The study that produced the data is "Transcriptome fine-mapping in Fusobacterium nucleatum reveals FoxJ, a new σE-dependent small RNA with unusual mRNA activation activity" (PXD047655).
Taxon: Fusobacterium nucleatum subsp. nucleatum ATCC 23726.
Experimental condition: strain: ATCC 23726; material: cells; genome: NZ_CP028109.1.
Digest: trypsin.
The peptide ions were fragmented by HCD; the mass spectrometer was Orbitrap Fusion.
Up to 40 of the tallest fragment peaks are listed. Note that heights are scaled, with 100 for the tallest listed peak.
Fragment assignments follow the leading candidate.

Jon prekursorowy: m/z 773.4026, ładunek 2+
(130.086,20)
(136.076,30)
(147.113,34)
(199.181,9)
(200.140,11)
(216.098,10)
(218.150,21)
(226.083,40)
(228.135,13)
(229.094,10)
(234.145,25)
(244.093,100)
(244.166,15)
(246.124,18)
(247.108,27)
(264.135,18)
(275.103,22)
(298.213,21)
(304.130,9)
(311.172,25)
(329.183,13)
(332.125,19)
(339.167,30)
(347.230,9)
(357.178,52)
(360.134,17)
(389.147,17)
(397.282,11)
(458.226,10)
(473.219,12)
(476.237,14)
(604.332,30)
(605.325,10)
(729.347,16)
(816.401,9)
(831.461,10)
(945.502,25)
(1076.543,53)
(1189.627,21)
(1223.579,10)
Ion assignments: 244.093: b2 | 1076.543: y9 | 357.178: b3 | 226.083: b2-H2O | 147.113: y1 | 339.167: b3-H2O | 604.332: y5 | 945.502: y8 | 1189.627: y10 | 218.150: y2 | 130.086: y1-NH3 | 360.134: internal MNN | 476.237: y4 | 329.183: a3 | 228.135: internal NL | 473.219: internal IMNN | 200.140: y2-H2O | 216.098: a2 | 229.094: internal NN | 458.226: y4-H2O | 831.461: y7
What it could be:
* ENLIMNNIKEEAK - near certain, 99%
PTMs: none
Formula: C65H112N18O23S
Mass error: +2.5 ppm
Explained intensity: 63%
Bond coverage: 9 of 12
Source protein: Bifunctional glycosyltransferase/methyltransferase (trmB, Q8R6G8)
Species: Fusobacterium nucleatum
Order taken from the database: E1-N2, N7-I8